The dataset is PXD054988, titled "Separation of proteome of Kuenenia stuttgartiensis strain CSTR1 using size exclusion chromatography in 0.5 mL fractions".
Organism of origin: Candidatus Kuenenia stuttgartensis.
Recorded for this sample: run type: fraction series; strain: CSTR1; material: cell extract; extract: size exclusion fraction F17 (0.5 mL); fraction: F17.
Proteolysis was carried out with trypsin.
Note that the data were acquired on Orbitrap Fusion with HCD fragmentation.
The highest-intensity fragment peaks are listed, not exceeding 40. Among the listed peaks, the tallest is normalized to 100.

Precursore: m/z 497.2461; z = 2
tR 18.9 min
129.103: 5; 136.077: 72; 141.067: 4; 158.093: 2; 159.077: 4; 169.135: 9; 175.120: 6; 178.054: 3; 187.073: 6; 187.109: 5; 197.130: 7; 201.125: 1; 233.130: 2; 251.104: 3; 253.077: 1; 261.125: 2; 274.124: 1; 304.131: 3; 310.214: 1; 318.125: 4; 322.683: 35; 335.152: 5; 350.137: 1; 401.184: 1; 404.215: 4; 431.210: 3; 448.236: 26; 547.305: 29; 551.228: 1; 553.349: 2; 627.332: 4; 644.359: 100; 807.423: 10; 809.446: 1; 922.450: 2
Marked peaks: {"136.08": "imm. Y", "158.09": "y1-NH3", "159.08": "a2", "169.14": "int(PV-CO)", "175.12": "y1", "187.07": "b2", "197.13": "int(PV)", "233.13": "int(YP-CO)", "261.13": "int(YP)", "274.12": "int(IC[Carbamidomethyl])", "310.21": "int(PVI)", "318.13": "y2-NH3", "322.68": "y5++", "335.15": "y2", "350.14": "b3", "404.22": "y6++", "431.21": "y3-NH3", "448.24": "y3", "547.31": "y4", "627.33": "y5-NH3", "644.36": "y5", "807.42": "y6", "922.45": "y7"}
Interpretation: ADYPVIC[Carbamidomethyl]R (confidence 0.99)
Formula: C43H68N12O13S | Calculated mass: 992.4750 Da | Precursor error: +2.7 ppm | Explained intensity: 92% | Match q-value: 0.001 | Measured neutral mass: 992.478 Da | Residues whose order the peaks leave open: none